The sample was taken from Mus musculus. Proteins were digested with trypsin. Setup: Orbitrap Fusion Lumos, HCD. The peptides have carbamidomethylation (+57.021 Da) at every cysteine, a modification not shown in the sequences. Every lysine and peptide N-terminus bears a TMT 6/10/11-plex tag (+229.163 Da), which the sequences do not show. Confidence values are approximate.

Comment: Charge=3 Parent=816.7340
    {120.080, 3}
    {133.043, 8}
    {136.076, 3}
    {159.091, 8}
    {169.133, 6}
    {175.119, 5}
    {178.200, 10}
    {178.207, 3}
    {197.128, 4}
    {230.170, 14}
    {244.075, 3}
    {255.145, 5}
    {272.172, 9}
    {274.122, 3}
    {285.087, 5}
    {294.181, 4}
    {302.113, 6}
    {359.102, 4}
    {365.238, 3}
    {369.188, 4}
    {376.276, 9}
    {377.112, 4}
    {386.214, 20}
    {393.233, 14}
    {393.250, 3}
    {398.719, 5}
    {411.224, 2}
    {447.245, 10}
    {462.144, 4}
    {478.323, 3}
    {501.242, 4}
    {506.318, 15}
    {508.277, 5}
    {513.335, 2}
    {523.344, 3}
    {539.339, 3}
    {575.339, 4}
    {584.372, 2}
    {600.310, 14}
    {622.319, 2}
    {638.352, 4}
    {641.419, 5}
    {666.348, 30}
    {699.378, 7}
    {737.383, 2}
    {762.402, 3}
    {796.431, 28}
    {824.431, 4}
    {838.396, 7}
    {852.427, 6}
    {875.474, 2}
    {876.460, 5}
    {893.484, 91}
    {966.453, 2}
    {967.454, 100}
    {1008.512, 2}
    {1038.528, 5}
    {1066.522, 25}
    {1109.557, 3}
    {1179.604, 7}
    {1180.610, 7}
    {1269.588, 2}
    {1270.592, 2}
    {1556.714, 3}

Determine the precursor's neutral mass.
The neutral mass is 2447.180 Da, from (m/z − 1.00728) × 3.

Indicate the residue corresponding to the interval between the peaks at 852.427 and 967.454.
A residue mass of 115.027, that of aspartate (D), matches the observed gap of 115.027.

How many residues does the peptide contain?
Residue count: 18.

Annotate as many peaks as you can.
{"175.12": "y(1) +R", "272.17": "y(2) +P", "386.21": "y(3) +N", "501.24": "y(4) +D", "600.31": "y(5) +V", "699.38": "y(6) +V", "796.43": "y(7) +P", "398.72": "y(7)++", "893.48": "y(8) +P", "447.25": "y(8)++", "1008.51": "y(9) +D", "1109.56": "y(10) +T", "1269.59": "y(11) +C", "393.23": "b(1) +Y", "506.32": "b(2) +L", "666.35": "b(3) +C", "852.43": "b(4) +W", "967.45": "b(5) +D", "1066.52": "b(6) +V", "1179.60": "b(7) +L", "255.15": "y(2)-NH3", "369.19": "y(3)-NH3", "875.47": "y(8)-H2O", "876.46": "y(8)-NH3", "365.24": "a(1)", "478.32": "a(2)", "638.35": "a(3)", "824.43": "a(4)", "1038.53": "a(6)", "169.13": "int PV-CO", "197.13": "int PV", "274.12": "int LC", "294.18": "int PPV", "302.11": "int WD", "359.10": "int CTD-H2O", "377.11": "int CTD", "393.25": "int PPVV", "411.22": "int PVVD", "462.14": "int CWD", "508.28": "int PPVVD", "622.32": "int PPVVDN", "133.04": "imm. C(cam)", "136.08": "imm. Y", "159.09": "imm. W", "230.17": "tag ion", "1180.61": "b(7) isotope", "1270.59": "y(11) isotope"}

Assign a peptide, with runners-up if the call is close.
YLCWDVLCTDPPVVDNPR
Match confidence: almost certain, 99%
Next best: n/a

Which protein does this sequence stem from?
Lysosomal alpha-mannosidase (Man2b1, O09159), residues 266 to 283.

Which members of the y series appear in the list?
y1, y2, y3, y4, y5, y6, y7, y8, y9, y10 and y11.

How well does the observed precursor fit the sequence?
Referenced to the computed m/z of 816.7345, the error is -0.6 ppm.